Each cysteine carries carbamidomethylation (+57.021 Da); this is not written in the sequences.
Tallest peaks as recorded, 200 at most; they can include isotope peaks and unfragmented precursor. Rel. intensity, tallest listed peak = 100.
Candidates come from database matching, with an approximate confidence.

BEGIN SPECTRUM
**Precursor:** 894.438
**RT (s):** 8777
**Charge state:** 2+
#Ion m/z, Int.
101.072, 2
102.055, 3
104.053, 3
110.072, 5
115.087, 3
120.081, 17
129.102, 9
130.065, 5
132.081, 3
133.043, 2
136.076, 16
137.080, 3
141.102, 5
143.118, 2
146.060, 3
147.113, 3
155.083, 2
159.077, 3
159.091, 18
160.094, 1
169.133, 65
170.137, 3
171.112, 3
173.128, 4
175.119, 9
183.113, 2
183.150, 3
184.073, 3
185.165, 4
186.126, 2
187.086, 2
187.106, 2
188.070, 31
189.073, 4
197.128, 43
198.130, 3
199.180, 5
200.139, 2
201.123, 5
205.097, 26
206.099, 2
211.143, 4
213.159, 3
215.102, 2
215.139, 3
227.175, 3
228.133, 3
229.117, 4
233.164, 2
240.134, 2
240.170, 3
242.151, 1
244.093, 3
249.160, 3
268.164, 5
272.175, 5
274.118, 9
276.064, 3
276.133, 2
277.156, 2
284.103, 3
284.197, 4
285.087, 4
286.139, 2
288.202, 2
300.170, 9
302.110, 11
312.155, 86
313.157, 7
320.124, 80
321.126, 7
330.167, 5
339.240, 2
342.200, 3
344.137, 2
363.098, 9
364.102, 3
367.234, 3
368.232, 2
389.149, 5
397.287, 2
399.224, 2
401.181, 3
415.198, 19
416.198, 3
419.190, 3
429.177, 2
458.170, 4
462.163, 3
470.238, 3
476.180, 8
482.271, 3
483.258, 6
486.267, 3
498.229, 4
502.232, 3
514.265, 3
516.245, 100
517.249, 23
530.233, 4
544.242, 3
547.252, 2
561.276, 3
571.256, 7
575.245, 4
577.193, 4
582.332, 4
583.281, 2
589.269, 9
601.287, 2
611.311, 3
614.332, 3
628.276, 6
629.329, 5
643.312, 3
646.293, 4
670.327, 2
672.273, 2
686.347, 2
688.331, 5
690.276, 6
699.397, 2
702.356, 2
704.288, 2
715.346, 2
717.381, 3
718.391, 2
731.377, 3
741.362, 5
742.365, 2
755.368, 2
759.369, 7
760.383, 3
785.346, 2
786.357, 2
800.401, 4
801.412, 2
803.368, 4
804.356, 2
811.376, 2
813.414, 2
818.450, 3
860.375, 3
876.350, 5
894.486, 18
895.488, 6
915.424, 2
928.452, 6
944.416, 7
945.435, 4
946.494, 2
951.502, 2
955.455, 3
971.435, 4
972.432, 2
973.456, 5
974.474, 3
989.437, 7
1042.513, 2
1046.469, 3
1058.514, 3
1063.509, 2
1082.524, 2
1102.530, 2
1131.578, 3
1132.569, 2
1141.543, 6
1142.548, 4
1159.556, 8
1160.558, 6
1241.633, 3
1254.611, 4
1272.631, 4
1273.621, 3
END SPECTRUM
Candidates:
#1 LWDVSCDLLGLPVDW | 98%
Modified residues: only the fixed ones
Elemental formula: C83H122N18O24S
Calculated monoisotopic mass: 1786.8600 Da
Intensity explained: 46%
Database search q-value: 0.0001
Measured neutral mass: 1786.861 Da
Order not fixed by the main ion series: L1-W2, S5-D7
Fragment matches: imm. C(cam) (133.04); imm. W (159.09); imm. W M+1 (160.09); y1-H2O+ (187.09); y1+ (205.10); y1+ M+1 (206.10); internal GLP (268.16); a2+ (272.18); internal LLG (284.20); b2+ (300.17); y2-H2O+ (302.11); internal PVD (312.16); internal PVD M+1 (313.16); y2+ (320.12); y2+ M+1 (321.13); internal DLL (342.20); internal SCD (363.10); internal SCD M+1 (364.10); internal GLPV (367.23); internal CDL (389.15); internal DLLG (399.22); y3-H2O+ (401.18); b3+ (415.20); b3+ M+1 (416.20); y3+ (419.19); internal DVSC (462.16); internal SCDL (476.18); a4+ (486.27); y4-H2O+ (498.23); internal CDLL (502.23); b4+ (514.27); y4+ (516.25); y4+ M+1 (517.25); b5-H2O+ (583.28); y5+ (629.33); y6+ (686.35); b7+ (876.35); b8-H2O+ (971.44); b8-H2O+ M+1 (972.43); b8+ (989.44); b9+ (1102.53); b10-H2O+ (1141.54); b10-H2O+ M+1 (1142.55); b11-H2O+ (1254.61); b11+ (1272.63)

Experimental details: Taxon: Mus musculus. The sample: genotype: wild type; material: intestine; extract: integral membrane fraction (carbonate-extracted); time: adult. Protease: trypsin.